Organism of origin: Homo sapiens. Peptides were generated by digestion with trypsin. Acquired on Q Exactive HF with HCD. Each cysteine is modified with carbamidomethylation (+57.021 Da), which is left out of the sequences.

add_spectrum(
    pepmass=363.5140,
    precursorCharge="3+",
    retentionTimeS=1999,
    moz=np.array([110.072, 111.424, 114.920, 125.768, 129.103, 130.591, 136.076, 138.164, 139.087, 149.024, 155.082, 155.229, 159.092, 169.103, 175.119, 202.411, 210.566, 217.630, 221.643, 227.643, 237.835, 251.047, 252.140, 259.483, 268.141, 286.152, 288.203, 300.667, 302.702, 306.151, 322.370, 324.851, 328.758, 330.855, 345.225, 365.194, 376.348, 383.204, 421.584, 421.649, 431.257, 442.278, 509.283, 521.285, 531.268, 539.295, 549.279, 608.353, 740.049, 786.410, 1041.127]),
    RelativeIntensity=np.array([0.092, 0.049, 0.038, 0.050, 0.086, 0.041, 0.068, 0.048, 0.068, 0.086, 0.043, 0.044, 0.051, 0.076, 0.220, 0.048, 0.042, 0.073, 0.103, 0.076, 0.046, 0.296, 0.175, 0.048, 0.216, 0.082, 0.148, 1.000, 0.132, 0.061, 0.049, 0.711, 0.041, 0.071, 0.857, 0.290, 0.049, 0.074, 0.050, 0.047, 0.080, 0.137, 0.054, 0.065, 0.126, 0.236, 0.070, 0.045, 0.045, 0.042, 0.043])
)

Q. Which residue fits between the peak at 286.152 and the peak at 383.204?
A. Observed difference: 97.052. Matching residue: proline (P). Residue mass: 97.053.

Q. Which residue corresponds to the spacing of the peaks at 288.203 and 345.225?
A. The difference is 57.022, which corresponds to glycine (G), residue mass 57.021.

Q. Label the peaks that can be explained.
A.
175.119 → y1 +R
288.203 → y2 +L
345.225 → y3 +G
442.278 → y4 +P
221.643 → y4++
286.152 → b2 +ER
383.204 → b3 +P
608.353 → y6-H3PO4
431.257 → y8-H3PO4++
268.141 → b2-H2O
365.194 → b3-H2O
549.279 → b5-H3PO4
330.855 → p-H3PO4+++

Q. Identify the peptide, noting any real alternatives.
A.
1) ERPPS(+79.97)PGLR	0.99

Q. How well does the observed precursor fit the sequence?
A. The mass error is +2.4 ppm, as the calculated m/z is 363.5131.

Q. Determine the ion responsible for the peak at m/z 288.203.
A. The peak at m/z 288.203 is the ion y2, which here means the last 2 residues (LR), charge 1+.

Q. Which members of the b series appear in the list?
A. b2 and b3.